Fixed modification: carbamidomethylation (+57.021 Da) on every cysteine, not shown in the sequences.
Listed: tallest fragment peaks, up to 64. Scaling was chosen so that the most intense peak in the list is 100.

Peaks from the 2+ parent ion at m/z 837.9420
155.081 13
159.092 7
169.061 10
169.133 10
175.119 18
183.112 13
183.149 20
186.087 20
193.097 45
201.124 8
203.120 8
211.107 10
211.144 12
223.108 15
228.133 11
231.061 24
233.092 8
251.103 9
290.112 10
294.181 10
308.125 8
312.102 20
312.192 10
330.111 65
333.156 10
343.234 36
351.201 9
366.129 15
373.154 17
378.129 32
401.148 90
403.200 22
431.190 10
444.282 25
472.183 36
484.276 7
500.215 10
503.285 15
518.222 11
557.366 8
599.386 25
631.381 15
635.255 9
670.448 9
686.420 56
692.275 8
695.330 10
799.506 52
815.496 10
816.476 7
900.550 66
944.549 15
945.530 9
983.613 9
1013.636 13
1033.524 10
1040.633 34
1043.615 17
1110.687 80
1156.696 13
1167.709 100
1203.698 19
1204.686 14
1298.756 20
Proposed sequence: (pyro)-QSMAAYGAEIILTPVK
How sure: 99%
Chemical formula: C76H123N17O23S
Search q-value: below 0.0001
Species: Cupriavidus metallidurans
Measured neutral mass: 1673.869 Da
Stretches of unproven order: Q1-M3, A8-I10, P14-K16
Fragment annotation: 401.15: b4, 330.11: b3, 472.18: b5, 343.23: y3, 1040.63: y10, 444.28: y4, 312.10: b3-H2O, 1203.70: y11, 373.15: a4, 312.19: internal LTP, 294.18: internal LTP-H2O, 670.45: y6, 635.26: b6, 983.61: y9, 692.28: b7, 557.37: y5

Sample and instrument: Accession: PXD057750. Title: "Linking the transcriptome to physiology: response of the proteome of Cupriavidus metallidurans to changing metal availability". organism=Cupriavidus metallidurans CH34. Sample details: medium: Tris-buffered mineral salt medium with sodium gluconate. Digestion of the proteins employed trypsin. The instrument in this experiment was Orbitrap Exploris 480; ions were fragmented by HCD.